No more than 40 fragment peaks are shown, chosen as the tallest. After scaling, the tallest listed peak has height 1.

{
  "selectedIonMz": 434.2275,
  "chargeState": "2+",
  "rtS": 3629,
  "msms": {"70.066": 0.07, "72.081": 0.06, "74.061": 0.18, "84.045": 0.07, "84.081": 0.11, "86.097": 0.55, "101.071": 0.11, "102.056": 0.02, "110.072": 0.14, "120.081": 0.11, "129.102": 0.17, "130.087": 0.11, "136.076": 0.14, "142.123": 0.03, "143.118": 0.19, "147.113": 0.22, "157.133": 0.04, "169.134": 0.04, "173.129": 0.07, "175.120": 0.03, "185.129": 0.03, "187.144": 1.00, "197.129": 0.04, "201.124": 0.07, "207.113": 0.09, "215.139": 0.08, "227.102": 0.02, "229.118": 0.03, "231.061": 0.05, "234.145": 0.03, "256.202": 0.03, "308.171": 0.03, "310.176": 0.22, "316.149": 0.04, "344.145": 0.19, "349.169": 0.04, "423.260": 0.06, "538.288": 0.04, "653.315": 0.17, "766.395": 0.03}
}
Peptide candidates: {"TLDDLYK": 0.50, "TIDDIYK": 0.50}
The I/L forms fit the peaks equally well.
Observed mass: 866.440 Da
Assigned peaks, taking the likeliest candidate: 74.061 a_1 | 84.081 K-17 immonium | 86.097 L/I immonium | 129.102 y_1-18 | 130.087 y_1-17 | 136.076 Y immonium | 147.113 y_1 | 187.144 a_2 | 197.129 b_2-18 | 201.124 int LD-28 | 215.139 b_2 | 229.118 int LD | 231.061 int DD | 310.176 y_2 | 344.145 int LDD | 423.260 y_3 | 538.288 y_4 | 653.315 y_5 | 766.395 y_6

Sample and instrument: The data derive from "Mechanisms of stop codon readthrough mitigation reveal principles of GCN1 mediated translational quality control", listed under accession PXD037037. Species in the dataset: Caenorhabditis elegans and Homo sapiens. Protease for the digest: trypsin. Fragment spectra were generated by HCD and measured on Q Exactive HF.